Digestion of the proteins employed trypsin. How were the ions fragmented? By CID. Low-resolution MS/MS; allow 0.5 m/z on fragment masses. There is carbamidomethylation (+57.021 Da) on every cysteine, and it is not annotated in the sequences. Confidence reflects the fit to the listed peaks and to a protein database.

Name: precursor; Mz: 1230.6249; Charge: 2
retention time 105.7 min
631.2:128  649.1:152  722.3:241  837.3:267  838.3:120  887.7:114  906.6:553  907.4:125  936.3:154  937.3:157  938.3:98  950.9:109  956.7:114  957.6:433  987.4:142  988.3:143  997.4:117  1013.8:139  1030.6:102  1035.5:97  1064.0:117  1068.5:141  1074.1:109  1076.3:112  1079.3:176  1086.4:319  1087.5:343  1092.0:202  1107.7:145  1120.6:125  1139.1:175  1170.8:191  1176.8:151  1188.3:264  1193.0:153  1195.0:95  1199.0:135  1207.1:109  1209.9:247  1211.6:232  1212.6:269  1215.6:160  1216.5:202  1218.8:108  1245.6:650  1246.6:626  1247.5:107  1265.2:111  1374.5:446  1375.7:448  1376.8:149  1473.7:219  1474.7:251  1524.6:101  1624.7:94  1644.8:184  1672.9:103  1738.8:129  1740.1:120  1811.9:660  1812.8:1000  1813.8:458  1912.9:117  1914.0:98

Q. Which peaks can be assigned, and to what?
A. y6 722.3; y7 +D 837.3; y8 +V 936.3; y9 +V 1035.5; y11 +PL 1245.6; y12 +E 1374.5; y13 +V 1473.7; y17 1811.9; y17^2 906.6; y18 +T 1912.9; y20^2 +FL 1087.5; b6 649.1; b10 987.4; b11 +V 1086.4; b12 +E 1215.6; b15 +PLV 1524.6; b17 +VD 1738.8; b6-18 631.2; b11-18 1068.5; y7 iso1 838.3; y11 iso1 1246.6; y12 iso1 1375.7; y13 iso1 1474.7; y18 iso1 1914.0

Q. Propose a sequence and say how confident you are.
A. GDDFLTPAGLVEPLVVDFGNAWK
Probability: 0.99

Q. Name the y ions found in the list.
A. y6, y7, y8, y9, y11, y12, y13, y17, y18 and y20.

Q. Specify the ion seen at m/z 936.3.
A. The ion at m/z 936.3 is y8, corresponding to the last 8 residues (VDFGNAWK), charge 1+.